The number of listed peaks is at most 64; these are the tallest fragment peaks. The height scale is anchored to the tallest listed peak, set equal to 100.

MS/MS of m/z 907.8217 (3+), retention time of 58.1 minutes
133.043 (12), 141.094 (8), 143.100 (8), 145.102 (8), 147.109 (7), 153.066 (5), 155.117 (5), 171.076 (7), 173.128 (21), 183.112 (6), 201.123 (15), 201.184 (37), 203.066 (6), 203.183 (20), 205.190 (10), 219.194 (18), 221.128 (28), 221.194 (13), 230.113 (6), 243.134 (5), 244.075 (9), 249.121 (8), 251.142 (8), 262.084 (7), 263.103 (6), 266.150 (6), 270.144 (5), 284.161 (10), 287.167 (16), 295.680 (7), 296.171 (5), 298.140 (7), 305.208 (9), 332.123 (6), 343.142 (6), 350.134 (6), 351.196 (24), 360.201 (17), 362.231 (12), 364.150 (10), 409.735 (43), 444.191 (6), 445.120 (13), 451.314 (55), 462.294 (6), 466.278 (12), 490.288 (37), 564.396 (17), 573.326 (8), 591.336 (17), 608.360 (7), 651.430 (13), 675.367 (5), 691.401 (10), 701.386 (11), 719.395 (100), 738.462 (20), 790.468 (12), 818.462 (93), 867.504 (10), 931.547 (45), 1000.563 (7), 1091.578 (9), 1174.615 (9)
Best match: (itraq8)-GQTQVLC(cam)TVTFDSLESSIK(itraq8)
Estimated probability: 0.99
Modified residues: an iTRAQ 8-plex tag on the N-terminus, carbamidomethylation on C7 and an iTRAQ 8-plex tag on K19; Formula: C104[13C]14H197N29[15N]2O39S; Calculated monoisotopic mass: 2720.4516 Da; Mass error: -3.1 ppm; Matched intensity: 65%; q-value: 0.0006; Observed mass: 2720.443 Da; Residues the ladder does not order: T8-L14
Identified fragments: 133.043: Imm-C(cam) | 173.128: TV-28 internal | 183.112: TV-18 internal | 201.123: TV internal | 203.066: DS internal | 221.128: TF-28 internal | 230.113: QT internal | 243.134: LE internal | 244.075: C(cam)T-18 internal | 249.121: TF internal | 262.084: C(cam)T internal | 263.103: FD internal | 305.208: intact tag | 332.123: FDS-18 internal | 350.134: FDS internal | 362.231: b1 | 364.150: TFD internal | 451.314: y1 | 462.294: a2 | 490.288: b2 | 564.396: y2 | 573.326: b3-18 | 591.336: b3 | 651.430: y3 | 691.401: a4 | 701.386: b4-18 | 719.395: b4 | 738.462: y4 | 790.468: a5 | 818.462: b5 | 867.504: y5 | 931.547: b6 | 1091.578: b7 | 1174.615: b8-18

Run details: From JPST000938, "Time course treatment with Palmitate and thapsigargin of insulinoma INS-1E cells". Organism: Rattus rattus. Experimental condition: material: INS-1E insulinoma cells; strain: INS-1E. Enzyme used for proteolysis: trypsin. Acquisition: HCD on LTQ Orbitrap Velos.